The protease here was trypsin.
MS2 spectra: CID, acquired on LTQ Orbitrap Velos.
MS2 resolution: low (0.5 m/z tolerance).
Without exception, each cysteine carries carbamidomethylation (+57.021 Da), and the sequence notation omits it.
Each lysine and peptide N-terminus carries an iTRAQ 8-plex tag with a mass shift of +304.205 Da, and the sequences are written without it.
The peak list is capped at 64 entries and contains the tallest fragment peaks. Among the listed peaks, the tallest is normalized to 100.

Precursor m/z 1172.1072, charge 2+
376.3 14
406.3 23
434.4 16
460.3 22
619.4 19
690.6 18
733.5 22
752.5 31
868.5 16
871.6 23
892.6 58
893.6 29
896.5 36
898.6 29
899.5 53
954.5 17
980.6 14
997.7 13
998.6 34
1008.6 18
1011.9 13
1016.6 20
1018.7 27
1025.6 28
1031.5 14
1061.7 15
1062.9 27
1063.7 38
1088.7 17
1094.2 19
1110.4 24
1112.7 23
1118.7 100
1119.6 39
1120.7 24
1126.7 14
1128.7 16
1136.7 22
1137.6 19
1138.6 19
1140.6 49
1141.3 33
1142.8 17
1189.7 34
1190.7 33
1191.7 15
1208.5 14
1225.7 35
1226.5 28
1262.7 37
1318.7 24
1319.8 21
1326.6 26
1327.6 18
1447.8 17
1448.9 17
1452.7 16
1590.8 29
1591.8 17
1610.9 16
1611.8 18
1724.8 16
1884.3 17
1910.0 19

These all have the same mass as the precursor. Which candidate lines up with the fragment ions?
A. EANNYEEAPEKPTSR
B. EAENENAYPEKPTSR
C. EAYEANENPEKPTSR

EANNYEEAPEKPTSR, labeled A.

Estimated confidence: very high, 99%
Peak assignments: 460.3 -> y4, 892.6 -> y5, 1118.7 -> y7, 1189.7 -> y8, 1318.7 -> y9, 1447.8 -> y10, 1610.9 -> y11, 1724.8 -> y12, 1910.0 -> y14, 434.4 -> b1, 619.4 -> b3, 733.5 -> b4, 896.5 -> b5, 1025.6 -> b6, 1225.7 -> b8, 1008.6 -> b6-NH3, 1136.7 -> b7-H2O, 406.3 -> a1, 868.5 -> a5, 893.6 -> y5 M+1, 1119.6 -> y7 M+1, 1226.5 -> b8 M+1, 1319.8 -> y9 M+1, 1448.9 -> y10 M+1, 1611.8 -> y11 M+1